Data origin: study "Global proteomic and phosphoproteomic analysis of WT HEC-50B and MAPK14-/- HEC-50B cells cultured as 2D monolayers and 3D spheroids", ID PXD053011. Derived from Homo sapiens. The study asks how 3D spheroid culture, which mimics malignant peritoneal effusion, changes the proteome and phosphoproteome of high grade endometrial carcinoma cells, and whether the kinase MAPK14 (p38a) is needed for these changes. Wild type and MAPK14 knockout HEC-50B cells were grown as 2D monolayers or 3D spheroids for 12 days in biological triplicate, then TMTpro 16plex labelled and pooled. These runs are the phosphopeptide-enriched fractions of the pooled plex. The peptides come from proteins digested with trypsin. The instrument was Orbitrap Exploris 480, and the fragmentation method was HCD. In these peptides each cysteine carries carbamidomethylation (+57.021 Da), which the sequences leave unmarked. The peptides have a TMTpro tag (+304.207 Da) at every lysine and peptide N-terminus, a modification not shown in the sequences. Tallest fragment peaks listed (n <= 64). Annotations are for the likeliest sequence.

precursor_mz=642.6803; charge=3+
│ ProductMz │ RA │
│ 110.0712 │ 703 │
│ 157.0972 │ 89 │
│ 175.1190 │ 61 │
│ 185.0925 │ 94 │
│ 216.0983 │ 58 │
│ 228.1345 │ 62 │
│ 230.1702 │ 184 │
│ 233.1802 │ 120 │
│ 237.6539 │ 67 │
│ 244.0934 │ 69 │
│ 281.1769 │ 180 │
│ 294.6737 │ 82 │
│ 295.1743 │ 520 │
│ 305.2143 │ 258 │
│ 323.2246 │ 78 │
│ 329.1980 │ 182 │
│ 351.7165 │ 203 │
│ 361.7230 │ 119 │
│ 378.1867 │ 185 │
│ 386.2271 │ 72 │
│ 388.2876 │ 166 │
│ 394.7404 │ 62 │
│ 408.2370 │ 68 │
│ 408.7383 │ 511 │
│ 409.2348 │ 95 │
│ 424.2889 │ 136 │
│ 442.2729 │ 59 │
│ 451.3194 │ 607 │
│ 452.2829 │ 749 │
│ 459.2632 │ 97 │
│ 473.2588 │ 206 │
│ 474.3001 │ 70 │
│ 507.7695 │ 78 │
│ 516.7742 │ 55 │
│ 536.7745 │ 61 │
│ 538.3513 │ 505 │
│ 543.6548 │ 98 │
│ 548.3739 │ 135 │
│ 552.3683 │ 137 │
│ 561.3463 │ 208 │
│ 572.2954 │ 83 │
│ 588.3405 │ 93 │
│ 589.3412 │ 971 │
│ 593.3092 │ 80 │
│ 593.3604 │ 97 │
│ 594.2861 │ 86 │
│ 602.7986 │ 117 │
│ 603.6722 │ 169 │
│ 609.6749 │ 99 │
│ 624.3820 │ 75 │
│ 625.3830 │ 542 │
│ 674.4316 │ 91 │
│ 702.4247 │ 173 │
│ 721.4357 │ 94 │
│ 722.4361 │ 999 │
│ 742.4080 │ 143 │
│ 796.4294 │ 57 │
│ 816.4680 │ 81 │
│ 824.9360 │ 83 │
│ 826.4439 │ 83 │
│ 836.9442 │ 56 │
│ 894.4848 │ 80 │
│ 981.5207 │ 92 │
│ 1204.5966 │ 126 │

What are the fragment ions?
110.07 H immonium, 157.10 internal PS-28, 185.09 internal PS, 216.10 internal NE-28, 228.13 internal LN, 244.09 internal NE, 295.17 b2^2, 305.21 whole tag, 351.72 b3^2, 361.72 y4^2, 408.74 b4^2, 424.29 a1, 451.32 y1, 452.28 b1, 473.26 b5^2, 507.77 b6-18^2, 516.77 b6^2, 536.77 b7-17^2, 538.35 y2, 561.35 a2, 589.34 b2, 594.29 b8-17^2, 602.80 b8^2, 625.38 y3, 674.43 a3, 702.42 b3, 722.44 y4, 816.47 b4, 894.48 y6, 981.52 y7, 1204.60 b8

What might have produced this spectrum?
FHLNESGDPSSK (confidence 0.99)

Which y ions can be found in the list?
y1, y2, y3, y4, y6 and y7.

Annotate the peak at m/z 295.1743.
You are looking at b2^2 at m/z 295.1743, which corresponds to the first 2 residues (FH), charge 2+.

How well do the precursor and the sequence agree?
Referenced to the computed m/z of 642.6786, the error is +2.6 ppm.